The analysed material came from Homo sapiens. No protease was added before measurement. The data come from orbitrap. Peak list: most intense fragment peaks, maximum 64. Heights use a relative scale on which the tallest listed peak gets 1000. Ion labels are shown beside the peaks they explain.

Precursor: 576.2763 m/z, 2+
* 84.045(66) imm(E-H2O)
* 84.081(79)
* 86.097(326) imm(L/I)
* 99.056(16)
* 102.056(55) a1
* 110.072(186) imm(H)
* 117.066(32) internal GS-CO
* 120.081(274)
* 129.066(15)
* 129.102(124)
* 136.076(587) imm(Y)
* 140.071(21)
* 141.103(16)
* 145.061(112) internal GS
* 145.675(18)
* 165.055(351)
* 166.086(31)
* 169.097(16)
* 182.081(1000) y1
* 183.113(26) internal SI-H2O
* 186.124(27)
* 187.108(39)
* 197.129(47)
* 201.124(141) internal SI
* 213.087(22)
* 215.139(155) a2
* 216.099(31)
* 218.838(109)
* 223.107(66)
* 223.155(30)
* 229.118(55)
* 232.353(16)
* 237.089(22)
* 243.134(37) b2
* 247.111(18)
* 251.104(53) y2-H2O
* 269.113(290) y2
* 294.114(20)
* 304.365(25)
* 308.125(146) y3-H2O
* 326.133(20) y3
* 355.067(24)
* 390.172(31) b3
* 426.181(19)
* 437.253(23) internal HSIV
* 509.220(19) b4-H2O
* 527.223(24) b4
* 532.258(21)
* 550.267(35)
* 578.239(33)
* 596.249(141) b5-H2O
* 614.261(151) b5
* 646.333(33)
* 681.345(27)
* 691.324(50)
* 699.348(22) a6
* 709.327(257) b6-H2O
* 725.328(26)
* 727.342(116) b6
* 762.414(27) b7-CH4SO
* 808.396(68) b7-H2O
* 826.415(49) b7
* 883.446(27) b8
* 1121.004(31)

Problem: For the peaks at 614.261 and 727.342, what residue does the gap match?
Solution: The residue matching the gap of 113.081 is leucine or isoleucine (L/I), residue mass 113.084.

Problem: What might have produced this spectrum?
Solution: ELM[+15.9949]HSIVGSY
Conf.: high

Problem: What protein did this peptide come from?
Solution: Centrosomal protein CEP57L1 (CEP57L1, Q8IYX8), residues 4 to 13.